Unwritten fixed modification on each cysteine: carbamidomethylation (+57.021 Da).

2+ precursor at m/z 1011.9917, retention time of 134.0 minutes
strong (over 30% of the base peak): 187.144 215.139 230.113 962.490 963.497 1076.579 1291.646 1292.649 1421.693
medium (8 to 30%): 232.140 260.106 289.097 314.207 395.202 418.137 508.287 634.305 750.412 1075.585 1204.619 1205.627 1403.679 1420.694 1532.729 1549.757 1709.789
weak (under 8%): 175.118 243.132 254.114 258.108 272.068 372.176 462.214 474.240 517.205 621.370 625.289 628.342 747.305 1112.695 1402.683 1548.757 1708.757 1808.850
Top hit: TIVCQ(+0.98)ESELPDELLYGR
Match probability: 0.50
Other possibilities: TIVCQESELPDELLYGR as its M+1 isotope - 0.50
Deamidation and a 13C precursor both add about 1 Da.
Organism: Mus musculus
Precursor neutral mass: 2021.969 Da
Ion assignments (first sequence):
- 175.118: y1
- 232.140: y2
- 395.202: y3
- 508.287: y4
- 621.370: y5
- 750.412: y6
- 962.490: y8
- 1075.585: y9
- 1204.619: y10
- 1291.646: y11
- 1420.694: y12
- 1808.850: y15
- 215.139: b2
- 314.207: b3
- 474.240: b4
- 1402.683: y12-H2O
- 1403.679: y12-NH3
- 187.144: a2
- 243.132: EL internal
- 260.106: VC internal
- 963.497: y8+i
- 1205.627: y10+i
- 1292.649: y11+i
- 1421.693: y12+i

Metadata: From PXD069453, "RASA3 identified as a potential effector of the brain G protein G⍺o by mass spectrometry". The sample comes from Mus musculus. Conditions of this sample: material: whole brain lysate immunoprecipitate; treatment: anti-Gαo IP, GTPγS; dose: 100 µM nucleotide; extract: gel plug in-gel tryptic digest. Cleaved with trypsin. Mass spectrometer used: Q Exactive Plus.